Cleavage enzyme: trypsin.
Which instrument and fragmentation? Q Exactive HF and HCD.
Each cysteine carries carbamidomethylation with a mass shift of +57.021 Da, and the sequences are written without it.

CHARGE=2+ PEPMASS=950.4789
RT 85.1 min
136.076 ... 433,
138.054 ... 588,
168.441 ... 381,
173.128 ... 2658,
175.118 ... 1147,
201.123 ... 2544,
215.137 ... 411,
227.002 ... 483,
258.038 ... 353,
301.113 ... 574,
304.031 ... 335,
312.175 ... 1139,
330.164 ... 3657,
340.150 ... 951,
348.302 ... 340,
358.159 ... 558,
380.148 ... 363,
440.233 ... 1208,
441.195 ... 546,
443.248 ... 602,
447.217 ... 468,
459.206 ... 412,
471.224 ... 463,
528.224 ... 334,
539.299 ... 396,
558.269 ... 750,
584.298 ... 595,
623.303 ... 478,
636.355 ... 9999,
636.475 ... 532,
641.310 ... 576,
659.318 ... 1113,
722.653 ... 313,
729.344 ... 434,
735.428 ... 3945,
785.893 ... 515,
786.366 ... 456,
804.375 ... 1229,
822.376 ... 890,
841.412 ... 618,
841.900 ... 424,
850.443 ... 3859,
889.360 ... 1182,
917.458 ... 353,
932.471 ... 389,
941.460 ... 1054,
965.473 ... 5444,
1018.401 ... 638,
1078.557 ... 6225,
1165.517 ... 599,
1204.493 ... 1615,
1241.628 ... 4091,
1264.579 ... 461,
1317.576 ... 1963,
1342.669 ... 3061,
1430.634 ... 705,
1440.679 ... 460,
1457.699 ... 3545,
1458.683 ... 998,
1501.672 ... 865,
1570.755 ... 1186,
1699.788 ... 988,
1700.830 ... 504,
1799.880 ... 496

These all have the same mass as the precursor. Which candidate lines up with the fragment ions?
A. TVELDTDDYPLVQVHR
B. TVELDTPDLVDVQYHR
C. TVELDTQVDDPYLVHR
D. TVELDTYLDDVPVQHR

D, sequence TVELDTYLDDVPVQHR. Matched b and y ions per candidate: 14 for A, 13 for B, 13 for C and 23 for D.

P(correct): 99%
What each peak is:
m/z 175.12: y1
m/z 312.18: y2
m/z 440.23: y3
m/z 539.30: y4
m/z 636.36: y5
m/z 735.43: y6
m/z 850.44: y7
m/z 965.47: y8
m/z 1078.56: y9
m/z 1241.63: y10
m/z 1342.67: y11
m/z 1457.70: y12
m/z 729.34: y12 2+
m/z 1570.76: y13
m/z 785.89: y13 2+
m/z 1699.79: y14
m/z 201.12: b2
m/z 330.16: b3
m/z 443.25: b4
m/z 558.27: b5
m/z 659.32: b6
m/z 822.38: b7
m/z 1165.52: b10
m/z 1264.58: b11
m/z 1440.68: y12-NH3
m/z 841.41: y14-H2O 2+
m/z 841.90: y14-NH3 2+
m/z 641.31: b6-H2O
m/z 804.38: b7-H2O
m/z 917.46: b8-H2O
m/z 173.13: a2
m/z 941.46: prec-H2O 2+
m/z 340.15: ELD-H2O internal
m/z 358.16: ELD internal
m/z 459.21: ELDT internal
m/z 136.08: imm. Y
Probably co-isolated: GDQVAIIWEGDNPDESR, 2+, precursor 950.94. Ions: b3 301.11, b6 584.30, y8 889.36, y9 1018.40, y13 1501.67